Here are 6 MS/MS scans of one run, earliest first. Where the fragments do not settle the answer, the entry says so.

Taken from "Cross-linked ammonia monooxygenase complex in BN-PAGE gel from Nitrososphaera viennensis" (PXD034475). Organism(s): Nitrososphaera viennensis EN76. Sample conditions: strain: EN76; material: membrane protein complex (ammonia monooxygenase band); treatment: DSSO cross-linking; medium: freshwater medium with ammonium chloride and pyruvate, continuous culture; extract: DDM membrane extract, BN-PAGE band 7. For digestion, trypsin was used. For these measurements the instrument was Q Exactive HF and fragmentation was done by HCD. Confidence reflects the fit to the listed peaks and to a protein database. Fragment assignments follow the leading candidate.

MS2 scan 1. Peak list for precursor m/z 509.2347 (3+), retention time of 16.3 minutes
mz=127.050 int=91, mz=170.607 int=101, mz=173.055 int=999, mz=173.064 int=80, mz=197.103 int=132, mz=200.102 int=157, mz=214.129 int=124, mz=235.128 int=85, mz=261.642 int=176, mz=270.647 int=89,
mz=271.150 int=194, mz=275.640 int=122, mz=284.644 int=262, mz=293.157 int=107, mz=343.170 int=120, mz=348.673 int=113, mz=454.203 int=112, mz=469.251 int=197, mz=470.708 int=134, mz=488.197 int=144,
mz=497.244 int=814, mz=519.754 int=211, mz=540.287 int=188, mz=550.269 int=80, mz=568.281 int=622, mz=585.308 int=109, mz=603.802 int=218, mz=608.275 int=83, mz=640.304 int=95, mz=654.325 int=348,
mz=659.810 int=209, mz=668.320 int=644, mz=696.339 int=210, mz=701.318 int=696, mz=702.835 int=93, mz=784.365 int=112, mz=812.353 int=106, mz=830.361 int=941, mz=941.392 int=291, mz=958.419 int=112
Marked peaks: 488.20 y5 | 701.32 y7 | 830.36 y8 | 958.42 y9 | 214.13 b2 | 271.15 b3 | 497.24 b5 | 568.28 b6 | 284.64 b6(2+) | 696.34 b7 | 348.67 b7(2+) | 519.75 b10(2+) | 603.80 b12(2+) | 668.32 b13(2+) | 173.06 y2-H2O | 812.35 y8-H2O | 941.39 y9-NH3 | 470.71 y9-H2O(2+) | 197.10 b2-NH3 | 550.27 b6-H2O | 275.64 b6-H2O(2+) | 659.81 b13-NH3(2+) | 469.25 a5 | 540.29 a6 | 200.10 internal AQ | 343.17 internal EGR
Candidate sequences:
- GRGPEAQEGRPAES(+27.99)G: good, 90%
Chemical formula: C60H96N22O25; Calculated mass: 1524.6917 Da; Bonds covered: 9 of 14

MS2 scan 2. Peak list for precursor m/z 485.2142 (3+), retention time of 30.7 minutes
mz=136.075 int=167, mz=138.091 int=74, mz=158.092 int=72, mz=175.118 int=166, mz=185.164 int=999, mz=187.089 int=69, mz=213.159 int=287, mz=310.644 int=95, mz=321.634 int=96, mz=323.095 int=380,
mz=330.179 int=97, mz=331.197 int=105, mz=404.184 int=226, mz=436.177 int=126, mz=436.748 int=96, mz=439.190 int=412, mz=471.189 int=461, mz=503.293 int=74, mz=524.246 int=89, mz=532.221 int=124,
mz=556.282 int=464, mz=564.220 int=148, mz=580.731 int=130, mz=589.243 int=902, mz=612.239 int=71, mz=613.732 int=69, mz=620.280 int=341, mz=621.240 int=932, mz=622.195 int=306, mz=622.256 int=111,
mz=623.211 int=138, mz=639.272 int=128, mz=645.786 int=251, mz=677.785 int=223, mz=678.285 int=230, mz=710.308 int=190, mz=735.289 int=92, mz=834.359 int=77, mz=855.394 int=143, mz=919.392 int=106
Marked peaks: 175.12 y1 | 620.28 y5 | 310.64 y5(2+) | 471.19 y8(2+) | 564.22 y10(2+) | 621.24 y11(2+) | 677.79 y12(2+) | 213.16 b2 | 834.36 b8 | 158.09 y1-NH3 | 556.28 y5-CH4SO | 439.19 y8-CH4SO(2+) | 532.22 y10-CH4SO(2+) | 589.24 y11-CH4SO(2+) | 612.24 y11-H2O(2+) | 645.79 y12-CH4SO(2+) | 185.16 a2 | 678.29 y12(2+) M+1
Candidate sequences:
- VLNADPSDPM(+15.99)NSR with a sodium ion in place of a proton (+21.982 Da) (unlocalised): good, 85%
- other: speculative, 15%

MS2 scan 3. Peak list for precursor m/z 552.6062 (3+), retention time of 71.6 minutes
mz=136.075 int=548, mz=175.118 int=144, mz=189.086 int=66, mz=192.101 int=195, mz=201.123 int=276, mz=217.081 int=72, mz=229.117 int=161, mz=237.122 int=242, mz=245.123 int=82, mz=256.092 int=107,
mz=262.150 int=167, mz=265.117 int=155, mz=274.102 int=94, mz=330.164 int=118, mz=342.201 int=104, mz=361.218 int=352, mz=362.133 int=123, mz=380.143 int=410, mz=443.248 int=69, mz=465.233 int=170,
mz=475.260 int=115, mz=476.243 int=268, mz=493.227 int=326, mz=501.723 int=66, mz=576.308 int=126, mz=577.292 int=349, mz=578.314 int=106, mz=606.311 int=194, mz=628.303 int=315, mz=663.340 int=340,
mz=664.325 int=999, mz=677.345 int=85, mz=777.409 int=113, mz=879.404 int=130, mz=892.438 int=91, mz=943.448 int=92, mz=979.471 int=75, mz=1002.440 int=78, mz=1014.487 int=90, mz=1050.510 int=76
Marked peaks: 175.12 y1 | 262.15 y2 | 361.22 y3 | 476.24 y4 | 577.29 y5 | 664.33 y6 | 777.41 y7 | 892.44 y8 | 979.47 y9 | 1050.51 y10 | 265.12 b2 | 380.14 b3 | 493.23 b4 | 606.31 b5 | 677.35 b6 | 879.40 b8 | 245.12 y2-NH3 | 362.13 b3-H2O | 237.12 a2 | 465.23 a4 | 578.31 a5 | 189.09 internal ST | 201.12 internal IS | 217.08 internal TD | 229.12 internal DL | 256.09 internal ASD-H2O | 274.10 internal ASD | 330.16 internal TDL | 342.20 internal DLI | 443.25 internal TDLI | 136.08 immonium Y
Candidate sequences:
- YTDLIASDISTN(+0.98)VSR: firm, 98%
Chemical formula: C70H114N18O28; Calculated mass: 1654.8050 Da; Bonds covered: 13 of 14

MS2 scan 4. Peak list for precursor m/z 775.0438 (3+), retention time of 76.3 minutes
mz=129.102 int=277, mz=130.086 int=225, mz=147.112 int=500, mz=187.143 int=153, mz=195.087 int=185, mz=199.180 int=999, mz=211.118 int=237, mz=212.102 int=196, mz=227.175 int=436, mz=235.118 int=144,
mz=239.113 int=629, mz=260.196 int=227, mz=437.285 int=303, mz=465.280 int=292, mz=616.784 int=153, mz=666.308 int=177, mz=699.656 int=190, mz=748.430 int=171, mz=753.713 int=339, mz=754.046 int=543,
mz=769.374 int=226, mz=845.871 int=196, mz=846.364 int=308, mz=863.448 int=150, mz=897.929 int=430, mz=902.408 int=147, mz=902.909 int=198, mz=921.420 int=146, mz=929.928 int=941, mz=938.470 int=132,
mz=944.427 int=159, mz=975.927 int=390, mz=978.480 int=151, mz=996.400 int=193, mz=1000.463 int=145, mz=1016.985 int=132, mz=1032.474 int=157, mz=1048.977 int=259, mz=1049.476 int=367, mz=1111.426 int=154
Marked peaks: 147.11 y1 | 260.20 y2 | 187.14 y3(2+) | 748.43 y6 | 929.93 y16(2+) | 1048.98 y18(2+) | 699.66 y18(3+) | 227.18 b2 | 465.28 b4 | 845.87 b15(2+) | 902.41 b16(2+) | 975.93 b17(2+) | 1032.47 b18(2+) | 129.10 y1-H2O | 130.09 y1-NH3 | 897.93 y16-CH4SO(2+) | 921.42 y16-NH3(2+) | 1016.99 y18-CH4SO(2+) | 199.18 a2 | 437.29 a4 | 753.71 p-CH4SO(3+) | 769.37 p-NH3(3+) | 211.12 internal TH-CO | 212.10 internal PN | 235.12 internal HP | 239.11 internal TH | 754.05 p-CH4SO(3+) M+1 | 902.91 b16(2+) M+1 | 1049.48 y18(2+) M+1
Candidate sequences:
- IITHPNFNGNTLDNDIM(+15.99)LIK + an aluminium ion in place of three protons (+23.958 Da) (site open): tentative, 40%
- other: tentative, 60%

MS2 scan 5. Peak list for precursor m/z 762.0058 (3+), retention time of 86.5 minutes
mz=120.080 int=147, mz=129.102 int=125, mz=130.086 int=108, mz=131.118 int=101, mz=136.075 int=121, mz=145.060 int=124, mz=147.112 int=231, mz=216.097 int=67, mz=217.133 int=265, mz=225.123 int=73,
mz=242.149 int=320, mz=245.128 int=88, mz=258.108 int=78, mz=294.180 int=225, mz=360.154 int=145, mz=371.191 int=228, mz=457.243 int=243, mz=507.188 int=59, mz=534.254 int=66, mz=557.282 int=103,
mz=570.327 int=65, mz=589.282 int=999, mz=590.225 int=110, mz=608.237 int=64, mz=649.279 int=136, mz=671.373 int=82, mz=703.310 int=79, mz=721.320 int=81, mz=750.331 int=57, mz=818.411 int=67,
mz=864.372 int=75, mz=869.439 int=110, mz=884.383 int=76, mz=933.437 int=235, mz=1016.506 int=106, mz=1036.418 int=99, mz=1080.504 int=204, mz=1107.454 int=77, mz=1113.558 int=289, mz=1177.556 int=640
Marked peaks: 147.11 y1 | 294.18 y2 | 457.24 y3 | 570.33 y4 | 671.37 y5 | 818.41 y6 | 933.44 y7 | 1080.50 y8 | 1177.56 y9 | 589.28 y9(2+) | 242.15 b2 | 371.19 b3 | 534.25 b4 | 649.28 b5 | 750.33 b6 | 864.37 b7 | 1036.42 b9 | 1107.45 b10 | 129.10 y1-H2O | 130.09 y1-NH3 | 869.44 y7-CH4SO | 1016.51 y8-CH4SO | 1113.56 y9-CH4SO | 557.28 y9-CH4SO(2+) | 225.12 b2-NH3 | 216.10 internal TN | 217.13 internal PF-CO | 245.13 internal PF | 258.11 internal QE | 360.15 internal PFD | 507.19 internal PFDM(+15.99) | 608.24 internal PFDM(+15.99)T | 721.32 internal PFDM(+15.99)TI | 120.08 immonium F | 136.08 immonium Y
Candidate sequences:
- IQEYDTNN(+0.98)GAPFDM(+15.99)TIYFK: good, 90%
Chemical formula: C103H146N22O35S; Calculated mass: 2283.0042 Da; Bonds covered: 16 of 18

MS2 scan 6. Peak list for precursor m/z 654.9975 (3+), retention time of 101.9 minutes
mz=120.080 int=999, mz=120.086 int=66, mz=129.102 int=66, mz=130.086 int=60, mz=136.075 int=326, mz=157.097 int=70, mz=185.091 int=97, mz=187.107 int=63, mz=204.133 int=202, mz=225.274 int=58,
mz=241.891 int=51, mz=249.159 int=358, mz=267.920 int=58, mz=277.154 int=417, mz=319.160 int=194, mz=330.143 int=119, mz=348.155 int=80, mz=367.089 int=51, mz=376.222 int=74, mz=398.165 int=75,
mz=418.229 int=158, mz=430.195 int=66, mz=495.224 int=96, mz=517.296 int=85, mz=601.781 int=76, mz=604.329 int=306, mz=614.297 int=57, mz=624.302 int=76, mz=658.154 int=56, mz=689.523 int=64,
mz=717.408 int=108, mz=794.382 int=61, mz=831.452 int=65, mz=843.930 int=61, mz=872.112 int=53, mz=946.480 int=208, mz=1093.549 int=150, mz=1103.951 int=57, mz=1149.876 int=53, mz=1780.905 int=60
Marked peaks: 204.13 y2 | 319.16 y3 | 418.23 y4 | 517.30 y5 | 604.33 y6 | 717.41 y7 | 831.45 y8 | 946.48 y9 | 1093.55 y10 | 794.38 y14(2+) | 277.15 b2 | 376.22 b3 | 129.10 y1-H2O | 130.09 y1-NH3 | 187.11 y2-NH3 | 249.16 a2 | 157.10 internal PS-CO | 185.09 internal PS | 330.14 internal PSY-H2O | 348.16 internal PSY | 430.20 internal N(+0.98)NLS | 495.22 internal PSYF | 120.08 immonium F | 136.08 immonium Y
Candidate sequences:
- IYVPSYFFN(+0.98)NLSVVDGK: good, 95%
Chemical formula: C94H135N19O27; Calculated mass: 1961.9775 Da; Bonds covered: 11 of 16